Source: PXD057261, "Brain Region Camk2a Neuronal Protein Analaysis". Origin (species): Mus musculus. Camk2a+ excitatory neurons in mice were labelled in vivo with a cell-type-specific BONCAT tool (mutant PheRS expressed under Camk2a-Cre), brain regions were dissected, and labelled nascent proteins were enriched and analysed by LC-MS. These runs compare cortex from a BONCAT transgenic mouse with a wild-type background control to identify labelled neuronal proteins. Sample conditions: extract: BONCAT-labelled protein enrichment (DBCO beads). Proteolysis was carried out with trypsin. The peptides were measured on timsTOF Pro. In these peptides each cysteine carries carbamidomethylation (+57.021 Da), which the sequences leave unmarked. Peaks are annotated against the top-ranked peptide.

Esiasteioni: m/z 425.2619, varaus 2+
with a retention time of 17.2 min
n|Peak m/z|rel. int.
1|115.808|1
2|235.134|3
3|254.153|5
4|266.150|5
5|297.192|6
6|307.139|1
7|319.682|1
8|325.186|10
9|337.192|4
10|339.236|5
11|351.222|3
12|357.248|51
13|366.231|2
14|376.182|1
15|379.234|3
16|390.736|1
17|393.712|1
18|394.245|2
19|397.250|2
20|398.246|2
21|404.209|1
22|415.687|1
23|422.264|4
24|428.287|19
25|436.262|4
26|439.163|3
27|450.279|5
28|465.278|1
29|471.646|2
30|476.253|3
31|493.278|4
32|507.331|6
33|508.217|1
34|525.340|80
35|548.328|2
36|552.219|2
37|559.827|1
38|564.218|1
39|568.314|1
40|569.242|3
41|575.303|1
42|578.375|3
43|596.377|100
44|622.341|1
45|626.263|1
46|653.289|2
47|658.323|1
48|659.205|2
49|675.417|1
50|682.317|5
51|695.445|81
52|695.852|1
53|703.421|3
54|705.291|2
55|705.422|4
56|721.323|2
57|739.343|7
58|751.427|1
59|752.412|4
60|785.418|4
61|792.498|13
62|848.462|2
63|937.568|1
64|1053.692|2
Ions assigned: 357.25 y3, 428.29 y4, 525.34 y5, 596.38 y6, 695.45 y7, 792.50 y8, 254.15 b3, 325.19 b4, 493.28 b6, 703.42 b8, 297.19 a4, 675.42 a8, 266.15 int(PAP), 379.23 int(PAPI)
Best candidate: GPVAPAPIK
P(correct): 99%
Elemental formula: C40H68N10O10
Error: -3.2 ppm
Share of listed intensity explained: 76%
Cleavages seen: 7 of 8
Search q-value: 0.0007
Protein: Microtubule-associated protein 6 (Map6, Q7TSJ2)
Organism: Mus musculus
Precursor neutral mass: 848.509 Da
Cleavage: one end was not made by the enzyme
Residues whose order the peaks leave open: P7-I8